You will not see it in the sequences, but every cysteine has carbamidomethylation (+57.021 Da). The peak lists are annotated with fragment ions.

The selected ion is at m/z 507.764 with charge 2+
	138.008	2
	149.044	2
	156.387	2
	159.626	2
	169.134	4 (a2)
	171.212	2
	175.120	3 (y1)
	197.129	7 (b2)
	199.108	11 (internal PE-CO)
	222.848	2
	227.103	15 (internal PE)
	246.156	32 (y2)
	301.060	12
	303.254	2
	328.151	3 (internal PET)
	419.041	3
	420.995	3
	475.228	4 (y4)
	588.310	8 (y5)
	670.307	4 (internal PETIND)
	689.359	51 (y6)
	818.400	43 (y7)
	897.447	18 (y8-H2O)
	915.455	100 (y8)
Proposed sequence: VPETINDAR
P(correct): 99%
Modified residues: none; Chemical formula: C42H71N13O16; Observed mass: 1013.513 Da; Order not fixed by the main ion series: N6-D7

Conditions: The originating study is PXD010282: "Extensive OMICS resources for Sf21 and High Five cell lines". Species listed for the study: Spodoptera frugiperda and Trichoplusia ni. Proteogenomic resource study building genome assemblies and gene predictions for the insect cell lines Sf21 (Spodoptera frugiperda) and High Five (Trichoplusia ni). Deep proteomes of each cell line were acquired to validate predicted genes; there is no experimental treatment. Sample details: strain: High Five; material: cells; extract: tryptic peptides, high pH reversed-phase prefractionated; method: MaxQuant Andromeda peak list, HCD FTMS. Proteins were digested with trypsin. Where isotope peaks gave a fragment's charge, it was converted to its singly charged m/z.